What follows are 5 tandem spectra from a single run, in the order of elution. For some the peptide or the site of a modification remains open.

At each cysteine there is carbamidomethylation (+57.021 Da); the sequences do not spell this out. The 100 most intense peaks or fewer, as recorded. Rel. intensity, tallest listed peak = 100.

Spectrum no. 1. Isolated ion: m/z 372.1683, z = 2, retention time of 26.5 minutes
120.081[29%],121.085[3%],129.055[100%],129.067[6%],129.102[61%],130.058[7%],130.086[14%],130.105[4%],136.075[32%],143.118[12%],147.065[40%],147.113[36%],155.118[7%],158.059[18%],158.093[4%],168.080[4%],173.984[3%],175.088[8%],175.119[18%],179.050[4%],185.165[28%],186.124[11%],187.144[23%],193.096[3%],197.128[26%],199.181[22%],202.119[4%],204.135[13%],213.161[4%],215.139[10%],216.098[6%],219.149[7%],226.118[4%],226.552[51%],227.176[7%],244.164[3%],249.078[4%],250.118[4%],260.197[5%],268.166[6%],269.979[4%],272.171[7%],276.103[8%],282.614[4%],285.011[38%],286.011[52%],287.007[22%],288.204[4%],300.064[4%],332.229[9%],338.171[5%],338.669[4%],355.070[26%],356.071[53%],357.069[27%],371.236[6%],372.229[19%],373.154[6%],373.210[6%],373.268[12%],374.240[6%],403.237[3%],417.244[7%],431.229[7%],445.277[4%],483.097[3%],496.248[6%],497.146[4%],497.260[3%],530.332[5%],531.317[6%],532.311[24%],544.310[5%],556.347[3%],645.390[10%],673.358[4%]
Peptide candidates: no reliable match

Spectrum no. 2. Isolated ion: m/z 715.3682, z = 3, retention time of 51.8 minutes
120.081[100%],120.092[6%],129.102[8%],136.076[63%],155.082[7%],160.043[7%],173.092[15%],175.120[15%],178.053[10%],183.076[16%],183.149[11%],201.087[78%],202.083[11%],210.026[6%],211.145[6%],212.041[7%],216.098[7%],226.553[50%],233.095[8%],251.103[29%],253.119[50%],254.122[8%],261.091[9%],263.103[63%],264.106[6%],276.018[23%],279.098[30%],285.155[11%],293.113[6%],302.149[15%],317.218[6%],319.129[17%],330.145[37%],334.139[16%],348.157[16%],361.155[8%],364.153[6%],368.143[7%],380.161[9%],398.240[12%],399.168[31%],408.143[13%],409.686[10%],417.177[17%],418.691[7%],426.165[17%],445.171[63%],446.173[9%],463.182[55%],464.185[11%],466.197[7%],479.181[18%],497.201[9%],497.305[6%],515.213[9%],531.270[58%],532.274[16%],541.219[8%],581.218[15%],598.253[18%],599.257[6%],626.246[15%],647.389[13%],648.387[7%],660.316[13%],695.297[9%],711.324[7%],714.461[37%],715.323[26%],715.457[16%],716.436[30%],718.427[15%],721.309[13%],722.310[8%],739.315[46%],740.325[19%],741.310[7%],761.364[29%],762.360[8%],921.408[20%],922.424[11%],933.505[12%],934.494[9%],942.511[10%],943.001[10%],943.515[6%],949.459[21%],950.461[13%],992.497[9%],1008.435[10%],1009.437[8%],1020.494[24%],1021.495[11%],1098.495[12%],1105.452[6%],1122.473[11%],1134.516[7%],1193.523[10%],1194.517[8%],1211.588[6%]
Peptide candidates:
1. MESINRYFGISQAGSTVRK - 0.55
2. something unlisted - 0.45
Fragment ions:
imm(F)	120.081
y1-H2O	129.102
imm(Y)	136.076
a2	233.095
b2	261.091
y6	647.389
y6 isotope	648.387
y7	718.427
y9	933.505
y17++	942.511
b9	1098.495
b10	1211.588

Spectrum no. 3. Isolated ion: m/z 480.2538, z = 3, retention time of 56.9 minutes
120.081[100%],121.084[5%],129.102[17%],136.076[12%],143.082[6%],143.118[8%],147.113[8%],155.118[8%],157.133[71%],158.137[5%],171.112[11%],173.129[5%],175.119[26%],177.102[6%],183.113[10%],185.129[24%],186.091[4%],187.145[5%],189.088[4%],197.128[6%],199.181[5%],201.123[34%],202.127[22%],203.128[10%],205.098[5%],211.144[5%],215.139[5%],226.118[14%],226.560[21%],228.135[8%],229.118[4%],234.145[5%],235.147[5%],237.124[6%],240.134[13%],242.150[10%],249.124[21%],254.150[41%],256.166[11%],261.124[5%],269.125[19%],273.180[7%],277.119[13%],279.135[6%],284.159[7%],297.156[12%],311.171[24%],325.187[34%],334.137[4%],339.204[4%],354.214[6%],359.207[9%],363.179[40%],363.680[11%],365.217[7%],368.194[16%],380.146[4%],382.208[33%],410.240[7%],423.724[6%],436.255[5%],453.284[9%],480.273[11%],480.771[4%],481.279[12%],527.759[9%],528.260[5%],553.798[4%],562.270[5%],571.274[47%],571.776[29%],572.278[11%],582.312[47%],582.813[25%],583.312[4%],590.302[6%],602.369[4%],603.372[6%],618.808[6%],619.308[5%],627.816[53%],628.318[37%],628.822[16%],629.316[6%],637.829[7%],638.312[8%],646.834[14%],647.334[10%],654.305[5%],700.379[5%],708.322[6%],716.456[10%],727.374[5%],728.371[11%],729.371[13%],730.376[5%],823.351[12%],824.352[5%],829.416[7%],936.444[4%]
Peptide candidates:
1. AIISTIDSFCRR - 0.99
PTMs: only the fixed ones; Intensity explained: 40%; Cleavages seen: 5 of 11
Fragment ions:
imm(F)	120.081
imm(F) isotope	121.084
a2	157.133
a2 isotope	158.137
y1	175.119
b2	185.129
y5++	363.179
y5++ isotope	363.680
y8++	527.759
y8++ isotope	528.260
y9-H2O++	562.270
y9++	571.274
y9++ isotope	571.776
y9++ 2nd isotope	572.278
y10-H2O++	618.808
y10-H2O++ isotope	619.308
y10++	627.816
y10++ isotope	628.318
y10++ 2nd isotope	628.822
y5-NH3	708.322
y6-NH3	823.351
y6-NH3 isotope	824.352
y7-NH3	936.444

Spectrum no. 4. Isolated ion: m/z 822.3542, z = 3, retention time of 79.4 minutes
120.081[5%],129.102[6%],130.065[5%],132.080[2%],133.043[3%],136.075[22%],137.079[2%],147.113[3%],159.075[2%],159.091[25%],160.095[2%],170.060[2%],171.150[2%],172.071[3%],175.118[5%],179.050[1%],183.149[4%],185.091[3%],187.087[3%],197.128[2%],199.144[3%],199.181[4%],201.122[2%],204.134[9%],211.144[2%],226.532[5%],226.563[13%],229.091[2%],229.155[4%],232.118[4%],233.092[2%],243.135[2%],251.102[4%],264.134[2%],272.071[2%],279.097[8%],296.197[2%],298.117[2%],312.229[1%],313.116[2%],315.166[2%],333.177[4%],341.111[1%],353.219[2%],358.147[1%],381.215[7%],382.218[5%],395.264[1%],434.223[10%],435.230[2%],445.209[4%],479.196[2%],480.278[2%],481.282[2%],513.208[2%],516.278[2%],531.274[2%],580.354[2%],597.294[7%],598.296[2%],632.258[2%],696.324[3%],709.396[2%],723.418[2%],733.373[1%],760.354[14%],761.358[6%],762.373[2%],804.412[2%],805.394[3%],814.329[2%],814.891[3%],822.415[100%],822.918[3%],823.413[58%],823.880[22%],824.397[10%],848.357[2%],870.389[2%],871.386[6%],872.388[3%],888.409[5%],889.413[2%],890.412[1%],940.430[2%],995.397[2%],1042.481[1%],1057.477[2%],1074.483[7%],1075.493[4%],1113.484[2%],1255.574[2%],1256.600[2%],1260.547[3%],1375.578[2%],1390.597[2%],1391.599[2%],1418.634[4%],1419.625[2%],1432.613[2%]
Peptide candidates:
1. YDIGNNNGWGNGEWQYYTEGK - 0.99
PTMs: none; Intensity explained: 32%; Cleavages seen: 11 of 20
Fragment ions:
y1-H2O	129.102
imm(Y)	136.075
imm(Y) isotope	137.079
y1	147.113
imm(W)	159.091
imm(W) isotope	160.095
internal-GN	172.071
y2	204.134
internal-NN	229.091
a2	251.102
b2	279.097
y3-H2O	315.166
y3	333.177
y4	434.223
y4 isotope	435.230
y5	597.294
y5 isotope	598.296
y6	760.354
y6 isotope	761.358
b8	848.357
y7-H2O	870.389
y7-NH3	871.386
y7-NH3 isotope	872.388
y7	888.409
y7 isotope	889.413
y7 2nd isotope	890.412
y8-NH3	1057.477
y8	1074.483
y8 isotope	1075.493
y10	1260.547

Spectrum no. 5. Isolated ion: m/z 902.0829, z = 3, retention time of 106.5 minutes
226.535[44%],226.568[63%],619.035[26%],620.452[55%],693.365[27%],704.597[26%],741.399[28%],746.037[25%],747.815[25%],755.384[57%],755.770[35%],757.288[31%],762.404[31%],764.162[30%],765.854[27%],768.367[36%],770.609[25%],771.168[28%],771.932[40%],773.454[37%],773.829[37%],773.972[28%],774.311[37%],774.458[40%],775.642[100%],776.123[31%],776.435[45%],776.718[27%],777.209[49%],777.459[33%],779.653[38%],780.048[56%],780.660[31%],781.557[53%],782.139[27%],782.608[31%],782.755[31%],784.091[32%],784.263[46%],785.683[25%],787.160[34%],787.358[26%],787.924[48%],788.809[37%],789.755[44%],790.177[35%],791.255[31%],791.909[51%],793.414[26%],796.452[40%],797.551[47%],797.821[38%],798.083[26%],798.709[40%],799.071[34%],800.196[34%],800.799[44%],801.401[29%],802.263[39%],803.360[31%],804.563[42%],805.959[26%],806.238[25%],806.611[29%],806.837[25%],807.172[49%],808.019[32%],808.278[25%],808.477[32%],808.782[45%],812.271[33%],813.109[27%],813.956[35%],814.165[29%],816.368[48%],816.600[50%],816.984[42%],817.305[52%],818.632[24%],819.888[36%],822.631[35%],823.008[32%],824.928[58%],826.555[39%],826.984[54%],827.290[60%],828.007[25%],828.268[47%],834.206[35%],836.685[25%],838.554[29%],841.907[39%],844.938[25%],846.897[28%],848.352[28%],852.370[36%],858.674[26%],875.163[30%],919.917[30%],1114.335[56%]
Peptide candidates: unidentified

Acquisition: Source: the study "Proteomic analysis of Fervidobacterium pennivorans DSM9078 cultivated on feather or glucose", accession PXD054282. The sample derives from Fervidobacterium pennivorans DSM 9078. Sample details: strain: DSM 9078; genome: CP003260. Digestion of the proteins employed trypsin. Analysis was carried out on Orbitrap Exploris 480.